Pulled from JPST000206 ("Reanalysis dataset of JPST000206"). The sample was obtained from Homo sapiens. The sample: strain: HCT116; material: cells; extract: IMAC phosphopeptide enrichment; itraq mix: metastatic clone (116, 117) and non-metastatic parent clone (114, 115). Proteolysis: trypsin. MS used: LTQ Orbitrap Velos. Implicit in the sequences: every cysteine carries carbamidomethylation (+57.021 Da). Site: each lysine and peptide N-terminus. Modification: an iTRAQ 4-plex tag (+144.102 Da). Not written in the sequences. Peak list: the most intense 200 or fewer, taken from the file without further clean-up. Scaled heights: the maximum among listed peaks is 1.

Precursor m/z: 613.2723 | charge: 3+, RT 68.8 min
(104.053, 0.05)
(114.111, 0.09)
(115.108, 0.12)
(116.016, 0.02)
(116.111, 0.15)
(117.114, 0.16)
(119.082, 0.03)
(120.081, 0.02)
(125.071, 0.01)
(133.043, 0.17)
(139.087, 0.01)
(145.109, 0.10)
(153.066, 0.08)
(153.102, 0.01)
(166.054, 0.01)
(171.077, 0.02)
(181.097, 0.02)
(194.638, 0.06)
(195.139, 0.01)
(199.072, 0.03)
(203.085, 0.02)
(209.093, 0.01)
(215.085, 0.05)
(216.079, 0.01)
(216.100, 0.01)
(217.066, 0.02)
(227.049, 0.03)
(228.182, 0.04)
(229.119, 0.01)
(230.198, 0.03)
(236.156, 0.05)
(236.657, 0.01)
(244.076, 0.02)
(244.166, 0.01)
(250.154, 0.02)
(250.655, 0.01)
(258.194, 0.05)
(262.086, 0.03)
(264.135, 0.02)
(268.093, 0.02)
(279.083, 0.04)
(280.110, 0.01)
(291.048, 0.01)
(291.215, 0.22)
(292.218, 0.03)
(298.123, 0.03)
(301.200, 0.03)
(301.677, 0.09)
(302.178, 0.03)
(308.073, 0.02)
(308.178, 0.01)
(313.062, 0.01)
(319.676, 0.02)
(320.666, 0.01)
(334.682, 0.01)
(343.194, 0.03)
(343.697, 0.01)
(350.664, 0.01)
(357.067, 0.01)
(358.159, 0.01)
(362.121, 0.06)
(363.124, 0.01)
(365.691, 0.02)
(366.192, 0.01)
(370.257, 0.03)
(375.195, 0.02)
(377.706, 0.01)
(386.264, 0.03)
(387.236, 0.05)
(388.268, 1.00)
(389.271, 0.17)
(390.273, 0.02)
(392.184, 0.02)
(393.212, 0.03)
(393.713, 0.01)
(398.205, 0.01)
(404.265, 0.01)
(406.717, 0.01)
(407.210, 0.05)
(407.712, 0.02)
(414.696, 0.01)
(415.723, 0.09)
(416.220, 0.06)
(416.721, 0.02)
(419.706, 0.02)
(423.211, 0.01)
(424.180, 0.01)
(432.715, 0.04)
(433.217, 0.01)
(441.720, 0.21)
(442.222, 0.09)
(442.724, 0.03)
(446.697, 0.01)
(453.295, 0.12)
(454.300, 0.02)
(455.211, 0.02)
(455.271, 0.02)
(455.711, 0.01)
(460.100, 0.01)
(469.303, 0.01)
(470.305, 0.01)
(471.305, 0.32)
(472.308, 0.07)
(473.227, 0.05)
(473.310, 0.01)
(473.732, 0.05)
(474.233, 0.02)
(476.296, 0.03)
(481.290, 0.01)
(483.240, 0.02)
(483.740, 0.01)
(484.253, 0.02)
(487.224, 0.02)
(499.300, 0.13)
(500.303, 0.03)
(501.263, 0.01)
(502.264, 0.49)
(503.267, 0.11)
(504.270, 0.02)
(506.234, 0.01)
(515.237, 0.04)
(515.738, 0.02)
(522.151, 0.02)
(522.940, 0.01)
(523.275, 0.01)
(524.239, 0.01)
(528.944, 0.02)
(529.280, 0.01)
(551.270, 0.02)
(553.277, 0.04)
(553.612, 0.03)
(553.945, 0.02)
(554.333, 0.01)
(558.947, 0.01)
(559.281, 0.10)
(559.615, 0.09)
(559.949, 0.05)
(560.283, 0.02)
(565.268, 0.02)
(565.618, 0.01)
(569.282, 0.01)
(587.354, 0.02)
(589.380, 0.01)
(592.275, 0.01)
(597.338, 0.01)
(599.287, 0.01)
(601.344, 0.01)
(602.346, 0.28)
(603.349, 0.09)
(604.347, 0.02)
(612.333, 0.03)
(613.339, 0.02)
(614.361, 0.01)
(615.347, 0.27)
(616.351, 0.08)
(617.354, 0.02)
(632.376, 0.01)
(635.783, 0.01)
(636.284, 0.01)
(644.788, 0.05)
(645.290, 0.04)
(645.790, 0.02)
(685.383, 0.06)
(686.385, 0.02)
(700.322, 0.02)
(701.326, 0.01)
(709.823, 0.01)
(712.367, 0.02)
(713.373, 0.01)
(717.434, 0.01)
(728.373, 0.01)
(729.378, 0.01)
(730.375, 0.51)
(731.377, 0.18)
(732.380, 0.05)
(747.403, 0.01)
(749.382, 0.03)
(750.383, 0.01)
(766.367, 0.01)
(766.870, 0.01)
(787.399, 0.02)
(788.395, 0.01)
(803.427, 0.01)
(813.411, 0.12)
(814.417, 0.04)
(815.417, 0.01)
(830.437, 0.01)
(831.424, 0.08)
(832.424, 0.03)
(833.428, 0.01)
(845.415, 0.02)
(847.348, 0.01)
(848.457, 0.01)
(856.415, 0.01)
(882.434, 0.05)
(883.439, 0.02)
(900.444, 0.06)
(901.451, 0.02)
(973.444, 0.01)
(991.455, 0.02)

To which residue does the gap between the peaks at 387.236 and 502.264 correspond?
With a residue mass of 115.027, aspartate (D) matches the gap of 115.028.

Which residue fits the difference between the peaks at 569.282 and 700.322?
The gap is 131.040, which matches methionine (M), residue mass 131.040.

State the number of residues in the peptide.
The peptide is 12 residues long.

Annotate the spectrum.
291.22 = y1, 388.27 = y2, 194.64 = y2(2+), 569.28 = y3, 700.32 = y4, 350.66 = y4(2+), 424.18 = y5(2+), 258.19 = b1, 387.24 = b2, 502.26 = b3, 615.35 = b4, 730.38 = b5, 831.42 = b6, 991.46 = b7, 370.26 = y2-18, 471.31 = y3-98, 551.27 = y3-18, 236.16 = y3-98(2+), 602.35 = y4-98, 301.68 = y4-98(2+), 749.38 = y5-98, 375.20 = y5-98(2+), 392.18 = y5-64(2+), 455.21 = y6-98(2+), 484.25 = b3-18, 597.34 = b4-18, 712.37 = b5-18, 813.41 = b6-18, 973.44 = b7-18, 230.20 = a1, 587.35 = a4, 803.43 = a6, 229.12 = int. DL, 244.08 = int. TC-18, 262.09 = int. TC, 279.08 = int. M[Oxidation]M, 308.07 = int. CM[Oxidation], 313.06 = int. MT[Phospho], 358.16 = int. EDL, 460.10 = int. M[Oxidation]MT[Phospho], 104.05 = imm M, 133.04 = imm C(cam), 145.11 = tag ion, 114.11 = tag reporter, 115.11 = tag reporter, 116.11 = tag reporter, 117.11 = tag reporter, 195.14 = y2(2+) M+1, 236.66 = y3-98(2+) M+1, 292.22 = y1 M+1, 302.18 = y4-98(2+) M+1, 389.27 = y2 M+1, 390.27 = y2 M+2, 455.71 = y6-98(2+) M+1, 472.31 = y3-98 M+1, 473.31 = y3-98 M+2, 503.27 = b3 M+1, 504.27 = b3 M+2, 603.35 = y4-98 M+1, 604.35 = y4-98 M+2, 616.35 = b4 M+1, 617.35 = b4 M+2, 701.33 = y4 M+1, 713.37 = b5-18 M+1, 731.38 = b5 M+1, 732.38 = b5 M+2, 750.38 = y5-98 M+1, 814.42 = b6-18 M+1, 815.42 = b6-18 M+2, 832.42 = b6 M+1, 833.43 = b6 M+2

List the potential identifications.
LEDLDTCM[Oxidation]MT[Phospho]PK, probability 0.99

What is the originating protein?
F-actin-uncapping protein LRRC16A (CARMIL1, Q5VZK9), residues 907 to 918.

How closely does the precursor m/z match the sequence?
From the calculated m/z, 613.2724, an error of -0.1 ppm follows.